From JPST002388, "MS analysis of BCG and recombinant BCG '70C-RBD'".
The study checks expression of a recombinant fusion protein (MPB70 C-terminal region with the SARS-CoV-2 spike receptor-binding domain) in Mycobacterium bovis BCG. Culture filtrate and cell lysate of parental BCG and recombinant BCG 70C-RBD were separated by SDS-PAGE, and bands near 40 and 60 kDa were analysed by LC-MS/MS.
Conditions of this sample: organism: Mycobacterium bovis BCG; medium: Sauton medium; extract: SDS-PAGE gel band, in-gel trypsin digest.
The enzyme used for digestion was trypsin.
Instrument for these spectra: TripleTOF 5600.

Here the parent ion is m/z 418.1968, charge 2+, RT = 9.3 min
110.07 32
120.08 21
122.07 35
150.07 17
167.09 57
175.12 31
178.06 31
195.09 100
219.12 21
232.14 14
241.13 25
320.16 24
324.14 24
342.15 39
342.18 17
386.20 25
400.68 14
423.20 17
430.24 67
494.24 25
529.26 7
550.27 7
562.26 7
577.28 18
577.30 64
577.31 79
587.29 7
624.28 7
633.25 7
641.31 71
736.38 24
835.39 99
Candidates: {"GHFATM(+15.99)R": 0.99}
Modifications: oxidation on M6
Share of listed intensity explained: 71%
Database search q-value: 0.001
Residues whose order the peaks leave open: G1-H2, T5-M6
Fragment matches: 195.09 = b2, 835.39 = p, 577.31 = y5-CH4SO, 641.31 = y5, 430.24 = y4-CH4SO, 167.09 = a2, 342.15 = b3, 110.07 = H immonium, 175.12 = y1, 386.20 = p-CH4SO²⁺, 494.24 = y4, 320.16 = int FAT, 324.14 = b3-H2O, 120.08 = F immonium, 219.12 = int FA, 423.20 = y3, 624.28 = y5-NH3